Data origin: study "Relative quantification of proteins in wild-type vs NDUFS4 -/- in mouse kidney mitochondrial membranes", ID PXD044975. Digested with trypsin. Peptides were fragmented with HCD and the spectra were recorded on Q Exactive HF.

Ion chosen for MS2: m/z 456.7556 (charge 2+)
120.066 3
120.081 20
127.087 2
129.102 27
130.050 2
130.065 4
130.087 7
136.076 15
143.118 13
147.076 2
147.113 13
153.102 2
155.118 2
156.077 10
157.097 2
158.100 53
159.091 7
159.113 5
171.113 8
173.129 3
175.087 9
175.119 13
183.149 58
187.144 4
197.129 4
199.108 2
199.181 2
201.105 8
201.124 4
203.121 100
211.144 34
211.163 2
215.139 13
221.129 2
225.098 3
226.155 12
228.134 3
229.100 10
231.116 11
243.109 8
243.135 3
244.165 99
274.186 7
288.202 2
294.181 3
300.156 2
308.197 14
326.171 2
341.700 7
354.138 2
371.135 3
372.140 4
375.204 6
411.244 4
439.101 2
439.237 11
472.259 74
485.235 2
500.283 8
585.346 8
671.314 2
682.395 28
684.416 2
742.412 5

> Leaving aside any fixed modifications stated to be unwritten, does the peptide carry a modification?
None to report.

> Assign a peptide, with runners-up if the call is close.
1. MVPLPMPK - very high

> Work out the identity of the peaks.
147.113 y1, 244.165 y2, 375.204 y3, 472.259 y4, 585.346 y5, 682.395 y6, 341.700 y6^2+, 231.116 b2, 129.102 y1-H2O, 130.087 y1-NH3, 226.155 y2-H2O, 203.121 a2, 183.149 internal PL-CO, 197.129 internal VP, 201.105 internal PM-CO, 211.144 internal PL, 229.100 internal PM, 308.197 internal PLP, 439.237 internal PLPM